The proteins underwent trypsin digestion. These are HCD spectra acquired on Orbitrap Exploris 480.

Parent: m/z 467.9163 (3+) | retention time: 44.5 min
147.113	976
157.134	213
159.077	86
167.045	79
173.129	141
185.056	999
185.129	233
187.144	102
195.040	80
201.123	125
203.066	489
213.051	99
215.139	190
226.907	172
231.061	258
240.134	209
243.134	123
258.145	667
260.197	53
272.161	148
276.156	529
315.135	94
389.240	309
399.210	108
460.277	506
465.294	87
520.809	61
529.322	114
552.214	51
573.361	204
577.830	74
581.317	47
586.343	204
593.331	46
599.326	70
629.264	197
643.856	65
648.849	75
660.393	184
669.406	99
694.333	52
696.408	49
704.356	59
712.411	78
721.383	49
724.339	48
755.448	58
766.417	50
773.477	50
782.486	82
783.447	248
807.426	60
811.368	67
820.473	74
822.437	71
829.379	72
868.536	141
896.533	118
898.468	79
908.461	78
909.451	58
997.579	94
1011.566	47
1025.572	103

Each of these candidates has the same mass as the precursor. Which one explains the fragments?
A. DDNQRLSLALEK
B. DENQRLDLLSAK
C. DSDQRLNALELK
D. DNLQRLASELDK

Result: A, DDNQRLSLALEK.

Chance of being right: 99%
Fragment assignments: 147.113: y1; 276.156: y2; 389.240: y3; 460.277: y4; 573.361: y5; 660.393: y6; 773.477: y7; 465.294: y8^2; 529.322: y9^2; 586.343: y10^2; 643.856: y11^2; 231.061: b2; 629.264: b5; 315.135: b5^2; 829.379: b7; 258.145: y2-H2O; 520.809: y9-NH3^2; 577.830: y10-NH3^2; 213.051: b2-H2O; 724.339: b6-H2O; 811.368: b7-H2O; 203.066: a2; 157.134: internal-LA-CO; 173.129: internal-LS-CO; 185.129: internal-LA; 201.123: internal-LS; 215.139: internal-LE-CO; 243.134: internal-LE; 272.161: internal-SLA; 399.210: internal-NQR